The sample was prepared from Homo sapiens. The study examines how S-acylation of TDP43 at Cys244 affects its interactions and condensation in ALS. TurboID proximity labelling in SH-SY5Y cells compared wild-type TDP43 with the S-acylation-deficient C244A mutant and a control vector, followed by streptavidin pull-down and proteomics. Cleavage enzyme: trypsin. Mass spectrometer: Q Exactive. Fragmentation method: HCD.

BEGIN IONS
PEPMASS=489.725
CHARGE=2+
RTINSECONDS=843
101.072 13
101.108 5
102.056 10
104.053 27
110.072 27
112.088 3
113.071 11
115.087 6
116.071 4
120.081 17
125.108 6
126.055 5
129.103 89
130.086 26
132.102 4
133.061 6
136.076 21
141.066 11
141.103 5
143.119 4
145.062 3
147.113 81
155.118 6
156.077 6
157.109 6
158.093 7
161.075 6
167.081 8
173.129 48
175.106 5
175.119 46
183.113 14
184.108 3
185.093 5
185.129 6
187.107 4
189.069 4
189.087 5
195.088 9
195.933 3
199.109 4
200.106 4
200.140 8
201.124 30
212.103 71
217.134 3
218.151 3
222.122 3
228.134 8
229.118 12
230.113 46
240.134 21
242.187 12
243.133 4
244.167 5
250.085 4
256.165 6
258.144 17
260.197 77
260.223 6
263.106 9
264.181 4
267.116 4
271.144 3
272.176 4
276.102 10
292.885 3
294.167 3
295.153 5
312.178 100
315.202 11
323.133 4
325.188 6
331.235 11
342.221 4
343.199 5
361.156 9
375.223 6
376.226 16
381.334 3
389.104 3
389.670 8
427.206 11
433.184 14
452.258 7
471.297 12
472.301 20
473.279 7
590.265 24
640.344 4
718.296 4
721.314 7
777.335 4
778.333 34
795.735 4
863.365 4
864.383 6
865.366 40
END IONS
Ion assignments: 104.053 [immonium M], 110.072 [immonium H], 112.088 [immonium R-17], 136.076 [immonium Y], 157.109 [y1-18], 158.093 [y1-17], 173.129 [a2], 175.119 [y1], 183.113 [b2-18], 201.124 [b2], 240.134 [b3-18], 258.144 [b3], 276.102 [internal SGM], 294.167 [y2-18], 295.153 [y2-17], 312.178 [y2], 361.156 [y5^2], 389.670 [y6^2], 427.206 [y3], 433.184 [y7^2], 590.265 [y4], 721.314 [y5], 778.333 [y6], 865.366 [y7]
What it could be:
* LSGMYDHR, 99%
Chemical formula: C41H63N13O13S; Calculated mass: 977.4389 Da; Share of listed intensity explained: 39%; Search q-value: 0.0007; From protein: Heterogeneous nuclear ribonucleoprotein F (HNRNPF, P52597); Position in protein: 268-275; Organism: Homo sapiens; Neutral mass: 977.435 Da; Specificity: one end was not made by the enzyme; Order not shown by the fragments: none